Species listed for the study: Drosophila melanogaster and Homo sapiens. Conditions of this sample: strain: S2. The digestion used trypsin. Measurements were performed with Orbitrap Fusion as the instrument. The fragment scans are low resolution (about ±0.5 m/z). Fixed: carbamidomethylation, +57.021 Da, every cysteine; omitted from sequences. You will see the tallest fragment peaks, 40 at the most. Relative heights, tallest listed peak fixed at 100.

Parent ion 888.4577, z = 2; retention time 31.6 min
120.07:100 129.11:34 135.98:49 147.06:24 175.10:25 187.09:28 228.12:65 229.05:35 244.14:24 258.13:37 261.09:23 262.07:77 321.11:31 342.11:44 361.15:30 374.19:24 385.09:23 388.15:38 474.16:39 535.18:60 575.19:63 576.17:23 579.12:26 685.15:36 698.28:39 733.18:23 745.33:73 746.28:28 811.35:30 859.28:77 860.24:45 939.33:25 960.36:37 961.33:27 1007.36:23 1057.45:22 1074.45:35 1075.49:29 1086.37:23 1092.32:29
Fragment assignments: 147.06 y1 +K, 388.15 y3 +LQ, 535.18 y4 +F, 698.28 y5 +Y, 811.35 y6 +L, 939.33 y7 +Q, 1086.37 y8 +F, 228.12 b2 +LN, 342.11 b3 +N, 576.17 b5 +FS, 129.11 y1-H2O, 120.07 imm(F), 135.98 imm(Y)
Ranking:
  LNNFSNFQLYFLQK (99%)
Modified residues: none
Elemental formula: C85H122N20O22
Error: -1.9 ppm
Explained intensity: 36%
Cleavages seen: 10 of 13
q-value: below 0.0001
Observed mass: 1774.901 Da
Order not fixed by the main ion series: L1-N2, F4-S5, L12-Q13